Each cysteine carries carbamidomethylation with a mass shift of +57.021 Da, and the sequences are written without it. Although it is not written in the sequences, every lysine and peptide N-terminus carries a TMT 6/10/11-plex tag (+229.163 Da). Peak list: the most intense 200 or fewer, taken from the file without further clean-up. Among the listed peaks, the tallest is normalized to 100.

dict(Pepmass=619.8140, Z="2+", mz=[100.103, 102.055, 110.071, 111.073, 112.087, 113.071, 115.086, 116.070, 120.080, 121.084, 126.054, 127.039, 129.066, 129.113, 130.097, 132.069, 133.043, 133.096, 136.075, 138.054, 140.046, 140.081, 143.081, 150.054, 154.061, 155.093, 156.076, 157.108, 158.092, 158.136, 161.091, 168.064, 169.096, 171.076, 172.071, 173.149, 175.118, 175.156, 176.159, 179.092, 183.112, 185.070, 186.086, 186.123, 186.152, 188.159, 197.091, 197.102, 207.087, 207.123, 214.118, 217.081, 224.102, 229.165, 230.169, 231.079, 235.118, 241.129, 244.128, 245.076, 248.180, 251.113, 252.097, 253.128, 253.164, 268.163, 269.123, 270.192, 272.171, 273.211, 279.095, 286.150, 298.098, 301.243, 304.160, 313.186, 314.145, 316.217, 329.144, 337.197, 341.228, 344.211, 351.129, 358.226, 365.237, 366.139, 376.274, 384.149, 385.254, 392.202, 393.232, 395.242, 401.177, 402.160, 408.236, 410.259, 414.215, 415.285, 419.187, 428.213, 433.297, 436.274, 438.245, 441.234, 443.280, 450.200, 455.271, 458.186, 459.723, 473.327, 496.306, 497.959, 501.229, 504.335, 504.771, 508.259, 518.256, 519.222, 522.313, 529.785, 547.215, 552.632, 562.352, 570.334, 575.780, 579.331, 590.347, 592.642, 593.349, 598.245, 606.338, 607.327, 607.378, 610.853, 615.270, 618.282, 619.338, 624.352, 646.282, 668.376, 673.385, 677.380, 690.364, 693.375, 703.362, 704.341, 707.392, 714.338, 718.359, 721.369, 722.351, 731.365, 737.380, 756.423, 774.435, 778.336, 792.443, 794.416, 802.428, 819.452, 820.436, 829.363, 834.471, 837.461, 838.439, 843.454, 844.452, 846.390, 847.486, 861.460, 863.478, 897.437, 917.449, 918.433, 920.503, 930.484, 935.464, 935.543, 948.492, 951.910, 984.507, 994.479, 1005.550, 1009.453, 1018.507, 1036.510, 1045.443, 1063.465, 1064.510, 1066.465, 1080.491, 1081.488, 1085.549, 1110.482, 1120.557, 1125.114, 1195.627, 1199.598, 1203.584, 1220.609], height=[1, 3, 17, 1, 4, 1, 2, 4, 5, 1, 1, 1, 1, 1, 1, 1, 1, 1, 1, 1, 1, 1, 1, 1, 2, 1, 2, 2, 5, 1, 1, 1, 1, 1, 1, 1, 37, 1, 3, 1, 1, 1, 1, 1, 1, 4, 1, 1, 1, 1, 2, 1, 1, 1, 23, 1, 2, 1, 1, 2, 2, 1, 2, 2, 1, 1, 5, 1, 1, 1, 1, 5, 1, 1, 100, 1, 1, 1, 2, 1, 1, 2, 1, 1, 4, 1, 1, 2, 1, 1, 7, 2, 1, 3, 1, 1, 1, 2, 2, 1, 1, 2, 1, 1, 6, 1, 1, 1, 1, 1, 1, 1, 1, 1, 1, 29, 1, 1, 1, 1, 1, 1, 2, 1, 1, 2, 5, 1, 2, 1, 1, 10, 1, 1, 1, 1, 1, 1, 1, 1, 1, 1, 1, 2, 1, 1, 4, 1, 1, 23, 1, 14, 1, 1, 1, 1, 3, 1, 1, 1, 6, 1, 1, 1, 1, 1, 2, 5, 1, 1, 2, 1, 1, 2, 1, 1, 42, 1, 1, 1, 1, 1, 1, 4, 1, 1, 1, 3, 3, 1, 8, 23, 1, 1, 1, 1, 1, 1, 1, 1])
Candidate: YDVNVDER, probability 0.99
Matched intensity: 66%
Cleavages seen: 7 of 7
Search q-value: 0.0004
Neutral mass: 1237.613 Da
Order not shown by the fragments: none
Peak labels: 102.055 (immonium E), 112.087 (immonium R-NH3), 129.113 (immonium R), 136.075 (immonium Y), 157.108 (y1-H2O), 158.092 (y1-NH3), 175.118 (y1), 186.123 (internal VN-CO), 214.118 (internal VN), 217.081 (internal DE-CO), 230.169 (cleaved tag), 245.076 (internal DE), 286.150 (y2-H2O), 304.160 (y2), 313.186 (internal VNV), 329.144 (internal DVN), 365.237 (a1), 393.232 (b1), 401.177 (y3-H2O), 402.160 (y3-NH3), 419.187 (y3), 428.213 (internal DVNV), 458.186 (internal NVDE), 501.229 (y4-NH3), 508.259 (b2), 518.256 (y4), 579.331 (a3), 607.327 (b3), 615.270 (y5-NH3), 693.375 (a4), 703.362 (b4-H2O), 704.341 (b4-NH3), 714.338 (y6-NH3), 721.369 (b4), 731.365 (y6), 792.443 (a5), 802.428 (b5-H2O), 820.436 (b5), 829.363 (y7-NH3), 846.390 (y7), 917.449 (b6-H2O), 918.433 (b6-NH3), 935.464 (b6), 1036.510 (a7), 1064.510 (b7)

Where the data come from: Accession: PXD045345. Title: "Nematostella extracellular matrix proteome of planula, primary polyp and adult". The origin of the sample is Nematostella vectensis. The peptides come from proteins digested with trypsin. Measurements were performed with Q Exactive as the instrument.